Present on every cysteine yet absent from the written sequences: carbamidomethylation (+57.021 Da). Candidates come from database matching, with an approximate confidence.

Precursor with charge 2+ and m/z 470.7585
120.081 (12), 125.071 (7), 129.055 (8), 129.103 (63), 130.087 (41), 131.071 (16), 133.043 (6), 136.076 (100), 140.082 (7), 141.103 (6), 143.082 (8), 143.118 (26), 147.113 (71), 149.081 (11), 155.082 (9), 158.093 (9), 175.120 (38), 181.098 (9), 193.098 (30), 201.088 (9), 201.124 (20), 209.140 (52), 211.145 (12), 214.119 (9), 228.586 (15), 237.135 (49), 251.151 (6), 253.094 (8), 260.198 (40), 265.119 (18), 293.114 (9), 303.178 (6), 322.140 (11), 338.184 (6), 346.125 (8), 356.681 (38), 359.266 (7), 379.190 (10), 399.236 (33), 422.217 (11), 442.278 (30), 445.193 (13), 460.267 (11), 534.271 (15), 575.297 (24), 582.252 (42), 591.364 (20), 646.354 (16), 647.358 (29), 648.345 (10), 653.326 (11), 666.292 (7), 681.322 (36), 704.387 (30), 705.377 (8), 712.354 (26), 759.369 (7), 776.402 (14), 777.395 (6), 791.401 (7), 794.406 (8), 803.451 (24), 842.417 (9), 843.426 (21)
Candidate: HVTEDVLK (99%)
Molecular formula: C41H69N11O14
Theoretical neutral mass: 939.5025 Da
Intensity explained: 40%
Protein's organism: Homo sapiens
Precursor neutral mass: 939.502 Da
Specificity: one end was not made by the enzyme
Identified fragments:
- 147.113: y1 +K
- 260.198: y2 +L
- 359.266: y3 +V
- 704.387: y6 +TED
- 803.451: y7 +V
- 237.135: b2 +HV
- 338.184: b3 +T
- 582.252: b5 +ED
- 681.322: b6 +V
- 794.406: b7 +L
- 129.103: y1-H2O
- 130.087: y1-NH3
- 776.402: b7-H2O
- 209.140: a2
- 653.326: a6
- 346.125: int TED
- 445.193: int VTED

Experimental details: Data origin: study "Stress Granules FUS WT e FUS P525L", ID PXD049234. The sample was taken from Homo sapiens. Sample details: material: stress granule immunoprecipitate; genotype: FUS wild type; treatment: anti-GFP pull-down (GFP-G3BP1); stress: sodium arsenite 0.5 mM. Digestion of the proteins employed trypsin. Instrument = Orbitrap Exploris 480; fragmentation = HCD.